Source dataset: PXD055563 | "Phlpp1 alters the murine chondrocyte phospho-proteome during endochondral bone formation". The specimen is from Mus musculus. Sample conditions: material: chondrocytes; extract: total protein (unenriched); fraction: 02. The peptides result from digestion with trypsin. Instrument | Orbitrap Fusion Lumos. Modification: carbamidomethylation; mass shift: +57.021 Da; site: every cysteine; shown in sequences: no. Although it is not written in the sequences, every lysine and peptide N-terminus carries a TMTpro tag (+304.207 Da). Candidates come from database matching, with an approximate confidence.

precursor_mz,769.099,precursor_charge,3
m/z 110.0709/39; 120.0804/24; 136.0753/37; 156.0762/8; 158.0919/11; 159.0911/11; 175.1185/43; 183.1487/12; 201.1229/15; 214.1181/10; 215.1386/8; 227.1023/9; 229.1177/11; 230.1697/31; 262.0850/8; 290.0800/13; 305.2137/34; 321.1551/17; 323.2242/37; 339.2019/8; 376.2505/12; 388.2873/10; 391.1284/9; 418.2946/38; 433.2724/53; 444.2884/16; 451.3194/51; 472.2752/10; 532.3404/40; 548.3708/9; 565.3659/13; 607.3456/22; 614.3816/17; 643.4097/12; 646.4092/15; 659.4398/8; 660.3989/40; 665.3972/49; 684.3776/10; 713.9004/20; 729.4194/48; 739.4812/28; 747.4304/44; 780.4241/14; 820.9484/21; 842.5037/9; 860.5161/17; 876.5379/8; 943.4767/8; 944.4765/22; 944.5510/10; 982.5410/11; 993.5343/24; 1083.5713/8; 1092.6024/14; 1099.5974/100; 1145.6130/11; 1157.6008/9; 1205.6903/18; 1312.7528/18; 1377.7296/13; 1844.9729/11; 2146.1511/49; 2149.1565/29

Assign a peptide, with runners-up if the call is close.
RPLQEGDIVNVDITLYR (99%)

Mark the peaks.
136.0753 Imm-Y
158.0919 y1-NH3
175.1185 y1
305.2137 tag ion
321.1551 y2-NH3
339.2019 internal-PLQ
607.3456 b8^2+
665.3972 y5
713.9004 b10^2+
780.4241 y6
820.9484 b12^2+
993.5343 y8
1083.5713 b7-NH3
1092.6024 y9
1205.6903 y10
1312.7528 b9
1377.7296 y12
1844.9729 y16

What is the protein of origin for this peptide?
Methionine aminopeptidase 1 (Metap1, Q8BP48), residues 209 to 225 (other genes whose proteins hold it: 1).

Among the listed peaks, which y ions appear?
y1, y5, y6, y8, y9, y10, y12 and y16.